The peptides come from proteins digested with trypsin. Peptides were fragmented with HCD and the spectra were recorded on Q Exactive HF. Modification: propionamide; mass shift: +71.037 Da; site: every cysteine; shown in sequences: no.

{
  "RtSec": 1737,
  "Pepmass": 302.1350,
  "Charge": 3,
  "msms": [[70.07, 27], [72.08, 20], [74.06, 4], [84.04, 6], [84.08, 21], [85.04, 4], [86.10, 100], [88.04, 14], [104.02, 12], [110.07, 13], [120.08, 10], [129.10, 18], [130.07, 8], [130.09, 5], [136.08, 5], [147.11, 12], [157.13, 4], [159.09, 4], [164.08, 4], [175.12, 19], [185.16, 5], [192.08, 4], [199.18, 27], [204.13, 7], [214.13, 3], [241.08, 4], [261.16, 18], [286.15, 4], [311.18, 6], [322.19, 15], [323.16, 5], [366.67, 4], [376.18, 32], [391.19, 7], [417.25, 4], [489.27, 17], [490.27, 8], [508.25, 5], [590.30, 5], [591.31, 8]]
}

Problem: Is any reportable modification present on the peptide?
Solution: No reportable modification.

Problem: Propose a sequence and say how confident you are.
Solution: DGSHADFR - 0.99

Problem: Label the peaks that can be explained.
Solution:
| m/z | ion |
|---|---|
| 88.04 | a1+ |
| 110.07 | imm. H |
| 120.08 | imm. F |
| 175.12 | y1+ |
| 322.19 | y2+ |
| 323.16 | y5++ |
| 366.67 | y6++ |
| 508.25 | y4+ |

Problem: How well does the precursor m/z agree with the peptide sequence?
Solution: The theoretical m/z is 302.1351, which gives an error of -0.4 ppm.

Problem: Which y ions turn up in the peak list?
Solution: y1, y2, y4, y5 and y6.

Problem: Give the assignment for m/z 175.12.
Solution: What appears at m/z 175.12 is y1+, namely the last residue (R), charge 1+.